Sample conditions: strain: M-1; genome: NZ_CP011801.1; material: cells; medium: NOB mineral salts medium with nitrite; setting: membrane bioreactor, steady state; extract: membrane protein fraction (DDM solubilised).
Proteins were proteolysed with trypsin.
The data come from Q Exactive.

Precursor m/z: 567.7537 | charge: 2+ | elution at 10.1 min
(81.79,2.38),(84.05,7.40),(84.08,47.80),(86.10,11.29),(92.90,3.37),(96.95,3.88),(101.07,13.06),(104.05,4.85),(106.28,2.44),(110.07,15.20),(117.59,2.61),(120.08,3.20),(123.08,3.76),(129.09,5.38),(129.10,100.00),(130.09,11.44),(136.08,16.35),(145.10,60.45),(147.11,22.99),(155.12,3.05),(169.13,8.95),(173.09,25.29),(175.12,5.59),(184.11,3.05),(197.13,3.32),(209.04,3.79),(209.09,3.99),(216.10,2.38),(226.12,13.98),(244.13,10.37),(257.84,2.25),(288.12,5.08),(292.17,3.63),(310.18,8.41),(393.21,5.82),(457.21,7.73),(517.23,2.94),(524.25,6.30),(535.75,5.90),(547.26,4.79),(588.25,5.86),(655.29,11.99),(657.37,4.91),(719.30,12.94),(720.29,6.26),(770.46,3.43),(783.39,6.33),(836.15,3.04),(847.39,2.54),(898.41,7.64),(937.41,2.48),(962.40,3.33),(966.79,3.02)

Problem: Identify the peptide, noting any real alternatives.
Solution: TADKMMM[+15.9949]YK [high]

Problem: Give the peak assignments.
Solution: K-NH3 immonium 84.08; M immonium 104.05; y1-H2O 129.10; y1-NH3 130.09; Y immonium 136.08; a2 145.10; y1 147.11; b2 173.09; b3 288.12; y2-H2O 292.17; y2 310.18; y3-CH4SO 393.21; y3 457.21; y8++ 517.23; y4-CH4SO 524.25; parent-CH4SO++ 535.75; b5 547.26; y4 588.25; y5-CH4SO 655.29; y5 719.30; y6-CH4SO 783.39; y6 847.39; y7 962.40

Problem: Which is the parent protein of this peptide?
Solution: Glutamine synthetase (glnA, A0A0K2G9R8), residues 230 to 238.